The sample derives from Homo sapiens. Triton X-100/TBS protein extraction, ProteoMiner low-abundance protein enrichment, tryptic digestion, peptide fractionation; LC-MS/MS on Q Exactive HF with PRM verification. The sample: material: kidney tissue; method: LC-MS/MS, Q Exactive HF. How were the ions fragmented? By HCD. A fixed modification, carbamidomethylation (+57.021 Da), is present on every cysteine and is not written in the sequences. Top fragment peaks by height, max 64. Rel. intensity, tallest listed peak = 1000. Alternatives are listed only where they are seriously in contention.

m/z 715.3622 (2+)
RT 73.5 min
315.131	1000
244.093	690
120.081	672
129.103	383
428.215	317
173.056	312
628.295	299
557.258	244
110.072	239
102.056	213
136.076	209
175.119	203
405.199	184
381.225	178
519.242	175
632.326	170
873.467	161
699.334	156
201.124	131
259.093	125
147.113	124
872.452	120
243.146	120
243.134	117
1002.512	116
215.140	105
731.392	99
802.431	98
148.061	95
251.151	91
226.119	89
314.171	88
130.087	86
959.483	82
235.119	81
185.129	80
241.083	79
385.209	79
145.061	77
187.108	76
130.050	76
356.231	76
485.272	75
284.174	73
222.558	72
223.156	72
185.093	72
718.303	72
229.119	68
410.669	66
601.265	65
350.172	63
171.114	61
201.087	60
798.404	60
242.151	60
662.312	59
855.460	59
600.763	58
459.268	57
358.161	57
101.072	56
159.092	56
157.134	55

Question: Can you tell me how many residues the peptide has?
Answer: Number of residues: 13.

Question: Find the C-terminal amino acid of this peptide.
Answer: That is glutamate (E).

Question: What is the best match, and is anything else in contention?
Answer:
1) [Carbamyl]-EAALEAAVLNKEE: 0.99

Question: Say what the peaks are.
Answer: y1 = 148.06, y3 = 405.20, y4 = 519.24, y5 = 632.33, y6 = 731.39, y7 = 802.43, y8 = 873.47, y9 = 1002.51, b1 = 173.06, b2 = 244.09, b3 = 315.13, b4 = 428.22, b5 = 557.26, b6 = 628.30, b7 = 699.33, b8 = 798.40, y1-H2O = 130.05, y2-H2O = 259.09, y8-H2O = 855.46, a1 = 145.06, internal-AL-CO = 157.13, internal-AV = 171.11, internal-AL = 185.13, internal-EA = 201.09, internal-LE-CO = 215.14, internal-AAV = 242.15, internal-LE = 243.13, internal-NK = 243.15, internal-ALE = 314.17, internal-LNK = 356.23, internal-AALE = 385.21, internal-LNKE = 485.27, E immonium = 102.06